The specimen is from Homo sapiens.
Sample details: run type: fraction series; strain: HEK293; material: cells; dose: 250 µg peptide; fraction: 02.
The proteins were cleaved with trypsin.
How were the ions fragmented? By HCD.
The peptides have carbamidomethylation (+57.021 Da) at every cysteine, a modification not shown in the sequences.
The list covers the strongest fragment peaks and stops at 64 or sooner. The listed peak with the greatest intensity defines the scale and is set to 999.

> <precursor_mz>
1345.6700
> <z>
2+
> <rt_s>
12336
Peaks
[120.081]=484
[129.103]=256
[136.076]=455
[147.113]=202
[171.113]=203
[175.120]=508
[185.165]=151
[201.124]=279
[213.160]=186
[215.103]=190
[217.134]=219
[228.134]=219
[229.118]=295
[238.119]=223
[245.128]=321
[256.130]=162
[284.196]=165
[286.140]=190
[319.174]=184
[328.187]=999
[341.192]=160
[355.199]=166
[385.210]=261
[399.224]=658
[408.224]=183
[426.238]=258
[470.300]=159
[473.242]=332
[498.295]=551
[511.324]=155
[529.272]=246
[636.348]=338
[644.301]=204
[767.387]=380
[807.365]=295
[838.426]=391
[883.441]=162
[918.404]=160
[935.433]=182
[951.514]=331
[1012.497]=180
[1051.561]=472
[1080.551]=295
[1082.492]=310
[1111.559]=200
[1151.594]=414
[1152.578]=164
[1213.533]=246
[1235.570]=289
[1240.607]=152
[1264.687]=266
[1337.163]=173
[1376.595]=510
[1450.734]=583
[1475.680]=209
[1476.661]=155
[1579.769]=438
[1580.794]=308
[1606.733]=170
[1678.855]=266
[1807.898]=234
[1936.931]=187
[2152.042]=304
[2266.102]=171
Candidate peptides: {"APGTVLSQEEVEGELAELAMGFLGSR": "very strong, 99%"}
PTMs: none
Molecular formula: C116H188N30O41S
Calculated mass: 2689.3269 Da
Bond coverage: 16 of 25
Fragment ions: 1450.734 = y14, 175.120 = y1, 120.081 = F immonium, 1579.769 = y15, 1151.594 = y11, 838.426 = y8, 767.387 = y7, 636.348 = y6, 951.514 = y9, 245.128 = y2-NH3, 2152.042 = y20, 1080.551 = y10, 1678.855 = y16, 1264.687 = y12, 385.210 = int(AELA), 426.238 = b5, 1807.898 = y17, 238.119 = int(PGT-H2O), 1111.559 = b11, 286.140 = int(VEG), 1936.931 = y18, 319.174 = y3, 408.224 = b5-H2O, 1012.497 = b10, 1337.163 = precursor-NH3++, 355.199 = int(PGTV), 883.441 = b9, 256.130 = int(PGT), 1240.607 = b12